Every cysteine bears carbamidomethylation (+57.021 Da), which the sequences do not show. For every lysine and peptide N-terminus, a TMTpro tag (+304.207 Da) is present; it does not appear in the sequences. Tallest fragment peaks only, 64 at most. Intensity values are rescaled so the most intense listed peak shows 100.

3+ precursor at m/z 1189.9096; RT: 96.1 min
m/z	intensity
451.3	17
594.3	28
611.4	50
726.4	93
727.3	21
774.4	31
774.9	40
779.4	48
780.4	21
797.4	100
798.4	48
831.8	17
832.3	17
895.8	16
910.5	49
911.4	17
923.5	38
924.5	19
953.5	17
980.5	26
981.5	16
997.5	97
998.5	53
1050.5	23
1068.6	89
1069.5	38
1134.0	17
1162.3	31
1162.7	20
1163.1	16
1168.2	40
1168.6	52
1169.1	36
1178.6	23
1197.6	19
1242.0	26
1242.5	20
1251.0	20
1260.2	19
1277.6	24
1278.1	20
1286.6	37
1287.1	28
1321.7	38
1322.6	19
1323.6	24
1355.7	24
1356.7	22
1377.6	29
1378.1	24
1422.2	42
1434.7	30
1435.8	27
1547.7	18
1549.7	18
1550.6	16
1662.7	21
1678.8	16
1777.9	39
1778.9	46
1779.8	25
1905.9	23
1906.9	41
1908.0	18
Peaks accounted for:
m/z 451.3: y1 +K
m/z 611.4: y2 +C
m/z 726.4: y3 +D
m/z 797.4: y4 +A
m/z 910.5: y5 +L
m/z 997.5: y6 +S
m/z 1068.6: y7 +A
m/z 1197.6: y8 +E
m/z 1355.7: y10 +GT
m/z 1662.7: y12 +CM[+15.9949]
m/z 832.3: y12^2+
m/z 895.8: y13^2+ +Q
m/z 1323.6: y21^2+
m/z 594.3: b3 +AAF
m/z 779.4: b5 +GQ
m/z 923.5: b7 +GS
m/z 980.5: b8 +G
m/z 1321.7: b11 +PIM
m/z 1434.7: b12 +L
m/z 1549.7: b13 +D
m/z 1678.8: b14 +E
m/z 1777.9: b15 +V
m/z 1905.9: b16 +Q
m/z 953.5: b16^2+
m/z 1251.0: b21^2+
m/z 1050.5: y7-H2O
m/z 1242.0: b21-H2O^2+ or b21-NH3^2+
m/z 1377.6: b24-H2O^2+ or b24-NH3^2+
m/z 727.3: y3 13C
m/z 798.4: y4 13C
m/z 911.4: y5 13C
m/z 924.5: b7 13C
m/z 981.5: b8 13C
m/z 998.5: y6 13C
m/z 1069.5: y7 13C
m/z 1322.6: b11 13C
m/z 1356.7: y10 13C
m/z 1435.8: b12 13C
m/z 1550.6: b13 13C
m/z 1778.9: b15 13C
Peptide: AAFGQGSGPIMLDEVQCM[+15.9949]GTEASLADCK - secure, 99%
PTMs: oxidation on M18; Chemical formula: C137[13C]14H245N35[15N]4O51S4; Precursor mass error: +1.7 ppm; Bond coverage: 19 of 27; Measured neutral mass: 3566.707 Da; Residues whose order the peaks leave open: A1-F3, G4-Q5, G6-S7, P9-M11, C17-M18, G19-T20

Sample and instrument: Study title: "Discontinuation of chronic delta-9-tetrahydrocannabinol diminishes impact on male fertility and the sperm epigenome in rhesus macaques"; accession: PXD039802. Sample: Macaca mulatta. Adult male rhesus macaques consumed daily THC edibles with stepwise dose increases, then stopped THC; each animal served as its own control. Seminal fluid was sampled before THC, at moderate and heavy THC doses, and after discontinuation, and compared by TMT quantitative proteomics. The sample: run type: fraction series; material: seminal fluid; mixed conditions: pre-THC, moderate THC, heavy THC and post-discontinuation samples plus pooled reference. Proteins were cut into peptides with trypsin. Mass spectrometer used: Orbitrap Fusion. MS2 resolution: low (0.5 m/z tolerance).